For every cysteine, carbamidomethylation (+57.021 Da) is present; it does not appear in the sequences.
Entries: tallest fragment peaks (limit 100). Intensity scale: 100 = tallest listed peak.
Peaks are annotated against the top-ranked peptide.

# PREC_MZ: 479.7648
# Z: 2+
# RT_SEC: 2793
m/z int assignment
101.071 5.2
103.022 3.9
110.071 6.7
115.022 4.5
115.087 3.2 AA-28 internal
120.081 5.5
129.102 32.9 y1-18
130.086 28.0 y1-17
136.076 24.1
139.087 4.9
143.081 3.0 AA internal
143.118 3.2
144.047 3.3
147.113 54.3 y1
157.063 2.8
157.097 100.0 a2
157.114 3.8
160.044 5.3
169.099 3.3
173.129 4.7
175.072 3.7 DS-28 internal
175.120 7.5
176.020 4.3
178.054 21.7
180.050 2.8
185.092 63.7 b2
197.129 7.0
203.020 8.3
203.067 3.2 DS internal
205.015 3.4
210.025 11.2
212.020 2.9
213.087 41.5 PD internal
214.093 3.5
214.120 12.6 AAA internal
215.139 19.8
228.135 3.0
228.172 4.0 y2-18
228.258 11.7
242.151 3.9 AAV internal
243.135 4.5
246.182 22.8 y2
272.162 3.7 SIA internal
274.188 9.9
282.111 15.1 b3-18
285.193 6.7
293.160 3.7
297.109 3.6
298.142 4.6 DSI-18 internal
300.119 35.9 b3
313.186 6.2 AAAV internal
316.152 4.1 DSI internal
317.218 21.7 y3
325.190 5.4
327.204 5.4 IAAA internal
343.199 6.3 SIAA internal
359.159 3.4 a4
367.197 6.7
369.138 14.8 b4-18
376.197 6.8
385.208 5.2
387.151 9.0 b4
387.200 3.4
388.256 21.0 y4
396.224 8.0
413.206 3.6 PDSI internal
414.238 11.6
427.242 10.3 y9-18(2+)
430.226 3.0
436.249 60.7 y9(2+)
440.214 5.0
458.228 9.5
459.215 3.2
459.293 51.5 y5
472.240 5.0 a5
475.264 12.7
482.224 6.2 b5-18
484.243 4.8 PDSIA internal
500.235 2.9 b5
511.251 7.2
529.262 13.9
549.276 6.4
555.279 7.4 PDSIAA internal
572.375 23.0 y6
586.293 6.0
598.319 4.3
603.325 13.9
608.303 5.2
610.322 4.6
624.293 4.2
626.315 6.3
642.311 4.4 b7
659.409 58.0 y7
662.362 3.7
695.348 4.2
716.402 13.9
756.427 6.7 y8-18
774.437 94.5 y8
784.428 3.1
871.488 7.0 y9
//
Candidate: SPDSIAAAVK - confident
Modified residues: none | Elemental formula: C41H71N11O15 | Calculated mass: 957.5131 Da | Precursor mass error: +2.0 ppm | Bond coverage: 9 of 9 | Specificity: one end was not made by the enzyme

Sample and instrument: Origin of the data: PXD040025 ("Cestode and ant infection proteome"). This one is from Temnothorax nylanderi. The digesting enzyme was trypsin. Fragmentation: HCD; instrument: Q Exactive HF.